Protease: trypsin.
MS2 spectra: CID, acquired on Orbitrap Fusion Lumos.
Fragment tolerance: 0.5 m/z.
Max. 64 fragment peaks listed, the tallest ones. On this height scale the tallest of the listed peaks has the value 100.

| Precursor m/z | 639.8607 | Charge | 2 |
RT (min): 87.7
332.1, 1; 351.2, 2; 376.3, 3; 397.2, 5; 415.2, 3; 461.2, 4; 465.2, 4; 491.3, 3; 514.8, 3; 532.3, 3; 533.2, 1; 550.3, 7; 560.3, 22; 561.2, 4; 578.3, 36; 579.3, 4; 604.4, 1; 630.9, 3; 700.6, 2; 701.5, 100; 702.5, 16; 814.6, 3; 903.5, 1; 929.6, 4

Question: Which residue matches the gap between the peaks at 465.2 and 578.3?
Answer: The residue mass of leucine or isoleucine (L/I) is 113.1, which matches the gap of 113.1.

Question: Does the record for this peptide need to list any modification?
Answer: Yes, the peptide carries a TMT 6/10/11-plex tag on K9.

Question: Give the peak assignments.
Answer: [(376.3, "y1+"), (491.3, "y2+"), (604.4, "y3+"), (701.5, "y4+"), (814.6, "y5+"), (929.6, "y6+"), (514.8, "y7++"), (465.2, "b4+"), (578.3, "b5+"), (903.5, "b8+"), (560.3, "b5-H2O+"), (550.3, "a5+"), (630.9, "precursor-H2O++"), (561.2, "b5-H2O+ iso1"), (579.3, "b5+ iso1"), (702.5, "y4+ iso1")]

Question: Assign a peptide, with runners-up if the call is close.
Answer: YSVDIPLDK(tmt)
Probability: 0.99
Other candidates: none

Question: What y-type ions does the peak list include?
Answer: y1, y2, y3, y4, y5, y6 and y7.

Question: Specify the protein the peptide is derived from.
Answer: Large ribosomal subunit protein eL27 (RPL27, P61353), residues 85 to 93.

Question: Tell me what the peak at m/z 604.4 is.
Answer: Peak m/z 604.4 -> y3+: the last 3 residues (LDK), charge 1+.

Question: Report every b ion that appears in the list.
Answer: b4, b5 and b8.